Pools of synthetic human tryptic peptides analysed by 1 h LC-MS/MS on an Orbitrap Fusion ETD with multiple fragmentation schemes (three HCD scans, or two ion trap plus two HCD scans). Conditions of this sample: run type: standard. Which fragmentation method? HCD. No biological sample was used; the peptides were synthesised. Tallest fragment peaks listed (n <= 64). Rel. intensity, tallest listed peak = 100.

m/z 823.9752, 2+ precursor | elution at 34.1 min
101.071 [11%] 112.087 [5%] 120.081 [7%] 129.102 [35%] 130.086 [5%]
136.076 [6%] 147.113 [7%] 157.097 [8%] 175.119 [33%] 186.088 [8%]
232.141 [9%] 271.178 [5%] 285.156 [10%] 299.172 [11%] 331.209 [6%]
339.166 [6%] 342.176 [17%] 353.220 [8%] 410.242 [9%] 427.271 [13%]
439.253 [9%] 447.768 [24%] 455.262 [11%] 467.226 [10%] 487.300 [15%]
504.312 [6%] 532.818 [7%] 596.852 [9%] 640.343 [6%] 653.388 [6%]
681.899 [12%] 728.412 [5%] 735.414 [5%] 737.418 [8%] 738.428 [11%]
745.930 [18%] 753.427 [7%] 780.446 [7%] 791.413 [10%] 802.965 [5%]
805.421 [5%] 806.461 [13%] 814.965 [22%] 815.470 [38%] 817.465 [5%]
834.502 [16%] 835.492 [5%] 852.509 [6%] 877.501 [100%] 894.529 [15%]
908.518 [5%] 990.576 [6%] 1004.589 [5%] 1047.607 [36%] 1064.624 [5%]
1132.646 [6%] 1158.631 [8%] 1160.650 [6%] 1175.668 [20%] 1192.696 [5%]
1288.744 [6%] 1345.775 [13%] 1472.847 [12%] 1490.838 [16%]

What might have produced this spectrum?
GVQGLQGLPGPRGVVGR 0.99

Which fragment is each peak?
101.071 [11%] [immonium Q] 112.087 [5%] [immonium R-NH3] 120.081 [7%] [?] 129.102 [35%] [a(2)] 130.086 [5%] [?]
136.076 [6%] [?] 147.113 [7%] [?] 157.097 [8%] [b(2)] 175.119 [33%] [y(1)] 186.088 [8%] [internal QG]
232.141 [9%] [y(2)] 271.178 [5%] [?] 285.156 [10%] [b(3)] 299.172 [11%] [internal QGL] 331.209 [6%] [y(3)]
339.166 [6%] [?] 342.176 [17%] [b(4)] 353.220 [8%] [?] 410.242 [9%] [?] 427.271 [13%] [?]
439.253 [9%] [y(9)-NH3++] 447.768 [24%] [y(9)++] 455.262 [11%] [b(5)] 467.226 [10%] [?] 487.300 [15%] [y(5)]
504.312 [6%] [y(10)++] 532.818 [7%] [y(11)++] 596.852 [9%] [y(12)++] 640.343 [6%] [b(7)] 653.388 [6%] [y(13)++]
681.899 [12%] [y(14)++] 728.412 [5%] [b(16)-NH3++] 735.414 [5%] [b(8)-H2O] 737.418 [8%] [y(15)-NH3++] 738.428 [11%] [?]
745.930 [18%] [y(15)++] 753.427 [7%] [b(8)] 780.446 [7%] [y(8)-NH3] 791.413 [10%] [?] 802.965 [5%] [?]
805.421 [5%] [?] 806.461 [13%] [?] 814.965 [22%] [p-H2O++] 815.470 [38%] [p-NH3++] 817.465 [5%] [?]
834.502 [16%] [?] 835.492 [5%] [?] 852.509 [6%] [?] 877.501 [100%] [y(9)-NH3] 894.529 [15%] [y(9)]
908.518 [5%] [?] 990.576 [6%] [y(10)-NH3] 1004.589 [5%] [?] 1047.607 [36%] [y(11)-NH3] 1064.624 [5%] [y(11)]
1132.646 [6%] [?] 1158.631 [8%] [?] 1160.650 [6%] [b(12)] 1175.668 [20%] [y(12)-NH3] 1192.696 [5%] [y(12)]
1288.744 [6%] [y(13)-NH3] 1345.775 [13%] [y(14)-NH3] 1472.847 [12%] [b(16)] 1490.838 [16%] [y(15)]